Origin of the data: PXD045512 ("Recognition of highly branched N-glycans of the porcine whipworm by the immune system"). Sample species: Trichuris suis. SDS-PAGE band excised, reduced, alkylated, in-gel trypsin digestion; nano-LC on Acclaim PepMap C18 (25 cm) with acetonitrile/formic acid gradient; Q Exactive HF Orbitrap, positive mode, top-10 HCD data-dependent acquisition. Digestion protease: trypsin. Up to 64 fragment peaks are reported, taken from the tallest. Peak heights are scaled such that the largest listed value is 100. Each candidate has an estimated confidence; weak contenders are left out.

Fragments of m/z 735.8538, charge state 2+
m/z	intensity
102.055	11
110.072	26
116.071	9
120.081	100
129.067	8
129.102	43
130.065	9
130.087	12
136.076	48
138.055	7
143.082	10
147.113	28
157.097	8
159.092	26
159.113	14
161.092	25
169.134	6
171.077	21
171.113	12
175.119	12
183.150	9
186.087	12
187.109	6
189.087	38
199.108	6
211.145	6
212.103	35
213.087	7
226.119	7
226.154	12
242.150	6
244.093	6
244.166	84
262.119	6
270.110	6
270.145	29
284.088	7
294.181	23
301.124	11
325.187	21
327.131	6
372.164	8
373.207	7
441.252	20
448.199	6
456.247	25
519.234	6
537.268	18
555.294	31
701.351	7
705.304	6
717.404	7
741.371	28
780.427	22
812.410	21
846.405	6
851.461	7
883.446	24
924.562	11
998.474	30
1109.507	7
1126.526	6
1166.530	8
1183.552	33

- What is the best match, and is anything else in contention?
  1. TSVGQDAAWNFFK, almost certain, 99%

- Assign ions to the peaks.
  120.081 immonium F
129.102 y1-H2O+
130.087 y1-NH3+
143.082 internal-AA
147.113 y1+
157.097 internal-VG
159.092 immonium W
159.113 internal-SV-CO
161.092 a2+
171.077 b2-H2O+
186.087 internal-GQ
187.109 internal-SV
189.087 b2+
244.093 internal-QD
262.119 internal-NF
270.145 b3-H2O+
294.181 y2+
372.164 internal-AWN
441.252 y3+
448.199 internal-WNF
519.234 internal-AWNF
555.294 y4+
741.371 y5+
812.410 y6+
883.446 y7+
998.474 y8+
1109.507 y9-NH3+
1126.526 y9+
1166.530 y10-NH3+
1183.552 y10+

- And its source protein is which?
  Aminopeptidase (M514_10445, A0A085NMI9), residues 825 to 837.